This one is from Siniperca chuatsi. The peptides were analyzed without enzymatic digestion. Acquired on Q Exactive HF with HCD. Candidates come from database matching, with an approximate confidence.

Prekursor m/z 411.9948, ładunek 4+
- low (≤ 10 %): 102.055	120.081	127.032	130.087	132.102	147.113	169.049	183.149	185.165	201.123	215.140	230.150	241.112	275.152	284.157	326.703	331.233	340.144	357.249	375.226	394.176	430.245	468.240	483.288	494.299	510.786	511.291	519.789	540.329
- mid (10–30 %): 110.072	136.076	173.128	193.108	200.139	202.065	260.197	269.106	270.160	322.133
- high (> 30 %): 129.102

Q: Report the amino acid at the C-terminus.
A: Leucine or isoleucine, L/I.

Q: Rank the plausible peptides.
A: HMAKVLTKEIYAKL 0.99

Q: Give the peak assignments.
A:
immonium H: 110.07
b2: 269.11
immonium Y: 136.08
y2: 260.20
b3-H2O: 322.13
b5^2+: 284.16
y4: 494.30
y3: 331.23
b4: 468.24
b5-H2O^2+: 275.15
b3: 340.14
immonium E: 102.06
y1: 132.10
y8^2+: 483.29
a2: 241.11
b9-H2O^2+: 510.79
b9^2+: 519.79
int. MAKV: 430.25

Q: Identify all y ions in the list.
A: y1, y2, y3, y4 and y8.

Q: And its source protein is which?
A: creatine kinase (C7ASM1), residues 29 to 42.